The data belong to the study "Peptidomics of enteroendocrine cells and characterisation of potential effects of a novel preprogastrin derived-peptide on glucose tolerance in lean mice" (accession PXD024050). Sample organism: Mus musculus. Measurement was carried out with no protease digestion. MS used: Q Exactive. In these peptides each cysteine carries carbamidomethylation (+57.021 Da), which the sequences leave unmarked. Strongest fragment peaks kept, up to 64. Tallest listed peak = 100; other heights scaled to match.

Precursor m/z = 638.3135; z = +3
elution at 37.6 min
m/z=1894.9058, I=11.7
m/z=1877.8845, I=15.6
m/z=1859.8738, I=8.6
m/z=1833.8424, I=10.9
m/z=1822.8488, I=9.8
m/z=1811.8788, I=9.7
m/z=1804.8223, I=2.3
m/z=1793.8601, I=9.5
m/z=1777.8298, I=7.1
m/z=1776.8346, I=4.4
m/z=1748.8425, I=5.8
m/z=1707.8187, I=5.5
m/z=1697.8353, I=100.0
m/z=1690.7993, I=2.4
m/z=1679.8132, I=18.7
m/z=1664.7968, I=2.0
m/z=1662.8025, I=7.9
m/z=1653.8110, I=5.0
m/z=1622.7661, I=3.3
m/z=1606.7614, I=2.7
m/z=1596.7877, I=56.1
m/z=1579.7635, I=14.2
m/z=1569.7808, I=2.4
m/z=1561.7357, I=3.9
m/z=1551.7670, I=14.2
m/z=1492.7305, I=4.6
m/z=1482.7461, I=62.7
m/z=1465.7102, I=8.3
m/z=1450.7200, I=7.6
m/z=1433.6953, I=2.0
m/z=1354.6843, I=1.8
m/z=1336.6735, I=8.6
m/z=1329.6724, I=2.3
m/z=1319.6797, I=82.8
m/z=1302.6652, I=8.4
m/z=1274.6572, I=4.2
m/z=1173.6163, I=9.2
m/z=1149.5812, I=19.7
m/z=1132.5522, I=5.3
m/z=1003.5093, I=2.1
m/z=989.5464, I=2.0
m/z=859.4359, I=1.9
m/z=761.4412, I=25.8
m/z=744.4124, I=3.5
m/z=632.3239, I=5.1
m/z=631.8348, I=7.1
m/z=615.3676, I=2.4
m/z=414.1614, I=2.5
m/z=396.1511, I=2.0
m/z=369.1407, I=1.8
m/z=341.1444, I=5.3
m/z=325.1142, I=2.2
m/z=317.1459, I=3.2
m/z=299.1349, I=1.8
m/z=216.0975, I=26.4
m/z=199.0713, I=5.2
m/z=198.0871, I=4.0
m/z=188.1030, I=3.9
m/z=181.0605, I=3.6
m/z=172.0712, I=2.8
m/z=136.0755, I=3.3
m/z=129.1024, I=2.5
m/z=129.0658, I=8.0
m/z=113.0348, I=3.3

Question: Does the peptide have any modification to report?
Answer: None.

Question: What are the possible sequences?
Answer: TNTNYGICLDSRRSKQ (0.99)

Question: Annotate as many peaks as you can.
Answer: 129.0658 = y1-H2O, 136.0755 = imm Y, 188.1030 = a2, 198.0871 = b2-H2O, 199.0713 = b2-NH3, 216.0975 = b2, 299.1349 = b3-H2O, 317.1459 = b3, 414.1614 = b4-NH3, 631.8348 = y10^2, 744.4124 = y6-NH3, 761.4412 = y6, 859.4359 = y7-NH3, 989.5464 = y8, 1132.5522 = y9-NH3, 1149.5812 = y9, 1302.6652 = y11-NH3, 1319.6797 = y11, 1465.7102 = y12-NH3, 1482.7461 = y12, 1579.7635 = y13-NH3, 1596.7877 = y13, 1679.8132 = y14-H2O, 1697.8353 = y14, 1748.8425 = b15-H2O, 1793.8601 = y15-H2O, 1811.8788 = y15

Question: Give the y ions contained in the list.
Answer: y6, y8, y9, y10, y11, y12, y13, y14 and y15.

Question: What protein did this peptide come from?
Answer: Colipase (Clps, Q9CQC2), residues 98 to 113.